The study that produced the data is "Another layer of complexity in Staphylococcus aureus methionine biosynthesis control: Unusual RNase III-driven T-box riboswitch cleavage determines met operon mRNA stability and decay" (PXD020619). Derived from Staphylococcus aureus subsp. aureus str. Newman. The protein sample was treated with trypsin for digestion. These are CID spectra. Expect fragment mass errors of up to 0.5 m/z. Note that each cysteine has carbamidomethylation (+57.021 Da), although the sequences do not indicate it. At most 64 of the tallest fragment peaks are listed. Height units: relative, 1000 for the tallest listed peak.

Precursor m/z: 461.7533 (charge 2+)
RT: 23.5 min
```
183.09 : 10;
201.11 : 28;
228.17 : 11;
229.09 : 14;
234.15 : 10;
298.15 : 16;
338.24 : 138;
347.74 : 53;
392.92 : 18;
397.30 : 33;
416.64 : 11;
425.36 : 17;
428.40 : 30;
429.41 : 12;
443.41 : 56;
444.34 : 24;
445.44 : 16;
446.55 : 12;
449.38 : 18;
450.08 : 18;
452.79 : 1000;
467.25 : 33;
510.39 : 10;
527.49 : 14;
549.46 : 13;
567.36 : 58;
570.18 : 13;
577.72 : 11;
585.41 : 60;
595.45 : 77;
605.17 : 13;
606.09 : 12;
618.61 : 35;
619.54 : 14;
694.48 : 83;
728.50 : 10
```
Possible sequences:
  EVVKEYR - very high, 99%
Chemical formula: C41H67N11O13
Calculated monoisotopic mass: 921.4920 Da
Share of listed intensity explained: 80%
Protein match: Methionine import ATP-binding protein MetN 2 (metN2, Q99VG8)
Stretches of unproven order: Y6-R7
Peak assignments: {"452.79": "precursor-H2O(2+)", "338.24": "y2", "694.48": "y5", "595.45": "y4", "585.41": "b5", "567.36": "b5-H2O", "347.74": "y5(2+)", "467.25": "y3", "397.30": "y6(2+)", "428.40": "a4", "201.11": "a2"}